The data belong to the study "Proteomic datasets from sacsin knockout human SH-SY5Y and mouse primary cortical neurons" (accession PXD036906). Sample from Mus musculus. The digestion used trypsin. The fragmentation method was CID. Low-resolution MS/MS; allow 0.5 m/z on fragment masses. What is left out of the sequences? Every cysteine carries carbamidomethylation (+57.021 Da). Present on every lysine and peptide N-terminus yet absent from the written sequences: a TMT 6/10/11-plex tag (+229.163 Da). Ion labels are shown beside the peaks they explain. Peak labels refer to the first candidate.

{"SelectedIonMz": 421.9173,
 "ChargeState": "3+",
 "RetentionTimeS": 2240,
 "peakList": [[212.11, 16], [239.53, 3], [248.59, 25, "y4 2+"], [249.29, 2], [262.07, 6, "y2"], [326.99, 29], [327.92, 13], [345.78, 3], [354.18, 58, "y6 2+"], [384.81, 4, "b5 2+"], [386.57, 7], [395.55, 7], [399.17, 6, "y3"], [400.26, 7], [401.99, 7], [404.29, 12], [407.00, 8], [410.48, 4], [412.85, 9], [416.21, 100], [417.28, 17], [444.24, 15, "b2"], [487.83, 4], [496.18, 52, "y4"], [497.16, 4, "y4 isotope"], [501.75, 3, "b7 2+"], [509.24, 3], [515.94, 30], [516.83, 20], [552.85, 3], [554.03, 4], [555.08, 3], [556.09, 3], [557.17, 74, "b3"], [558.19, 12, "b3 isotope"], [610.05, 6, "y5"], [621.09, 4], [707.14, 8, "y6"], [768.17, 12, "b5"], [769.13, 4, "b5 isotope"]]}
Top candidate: TILPNPHSR [0.99]
Modifications: only the fixed ones
Formula: C53[13C]4H95N16[15N]O15
Monoisotopic mass: 1262.7298 Da
Precursor error: +0.2 ppm
Bonds covered: 6 of 8
Protein match: Tyrosine-protein phosphatase non-receptor type 5 (Ptpn5, P54830)
Organism: Mus musculus
Observed mass: 1262.730 Da